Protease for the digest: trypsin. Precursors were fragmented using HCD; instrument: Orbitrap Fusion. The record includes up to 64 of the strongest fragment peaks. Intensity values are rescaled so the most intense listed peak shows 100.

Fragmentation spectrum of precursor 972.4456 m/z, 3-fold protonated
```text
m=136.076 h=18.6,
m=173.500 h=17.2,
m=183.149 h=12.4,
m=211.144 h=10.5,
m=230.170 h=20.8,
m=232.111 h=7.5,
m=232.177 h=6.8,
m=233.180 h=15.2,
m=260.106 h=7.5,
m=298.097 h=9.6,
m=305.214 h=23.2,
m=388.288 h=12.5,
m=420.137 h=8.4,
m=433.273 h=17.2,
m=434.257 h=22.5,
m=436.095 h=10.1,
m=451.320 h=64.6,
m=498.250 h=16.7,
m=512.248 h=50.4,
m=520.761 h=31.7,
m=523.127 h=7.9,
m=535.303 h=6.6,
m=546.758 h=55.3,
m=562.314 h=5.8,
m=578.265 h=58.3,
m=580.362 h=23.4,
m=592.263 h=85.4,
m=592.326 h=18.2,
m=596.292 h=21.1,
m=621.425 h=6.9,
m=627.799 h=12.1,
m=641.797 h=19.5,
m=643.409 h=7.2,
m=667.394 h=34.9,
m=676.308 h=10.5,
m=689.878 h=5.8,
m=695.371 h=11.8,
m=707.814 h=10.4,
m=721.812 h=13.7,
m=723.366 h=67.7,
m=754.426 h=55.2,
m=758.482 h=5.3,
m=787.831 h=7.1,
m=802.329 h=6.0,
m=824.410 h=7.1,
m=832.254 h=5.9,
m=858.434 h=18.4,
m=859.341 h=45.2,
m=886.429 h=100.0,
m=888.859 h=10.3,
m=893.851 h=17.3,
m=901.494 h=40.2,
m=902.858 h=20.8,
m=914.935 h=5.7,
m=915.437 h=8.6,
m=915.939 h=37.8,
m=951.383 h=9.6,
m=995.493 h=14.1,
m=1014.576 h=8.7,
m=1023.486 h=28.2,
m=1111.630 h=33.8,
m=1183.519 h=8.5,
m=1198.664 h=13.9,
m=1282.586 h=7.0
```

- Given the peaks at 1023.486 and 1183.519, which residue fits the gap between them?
  Taking the difference yields 160.033, in agreement with cysteine (C) with carbamidomethylation, residue mass 160.031.

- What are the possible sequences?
  [+304.2071]-ETGMYHC[+57.0215]VC[+57.0215]C[+57.0215]DSPLFSSEK[+304.2071]
Confidence: 0.99

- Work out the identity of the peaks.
  - Y immonium, 136.076
- internal PL-28, 183.149
- internal PL, 211.144
- internal C[+57.0215]V-28, 232.111
- internal C[+57.0215]V, 260.106
- internal HC[+57.0215], 298.097
- intact tag, 305.214
- internal C[+57.0215]VC[+57.0215], 420.137
- b1, 434.257
- internal C[+57.0215]C[+57.0215]D, 436.095
- y1, 451.320
- b6^2, 512.248
- internal C[+57.0215]C[+57.0215]DS, 523.127
- b2, 535.303
- y2, 580.362
- b7^2, 592.263
- b3, 592.326
- b8^2, 641.797
- y3, 667.394
- a4, 695.371
- b9^2, 721.812
- b4, 723.366
- y4, 754.426
- a5, 858.434
- b11^2, 859.341
- b5, 886.429
- b12-18^2, 893.851
- y5, 901.494
- b12^2, 902.858
- b13^2, 951.383
- a6, 995.493
- y6, 1014.576
- b6, 1023.486
- y7, 1111.630
- b7, 1183.519
- y8, 1198.664
- b8, 1282.586

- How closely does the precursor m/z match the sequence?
  m/z calculated: 972.4491. Resulting error: -3.6 ppm.

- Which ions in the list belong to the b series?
  b1, b2, b3, b4, b5, b6, b7, b8, b9, b11, b12 and b13.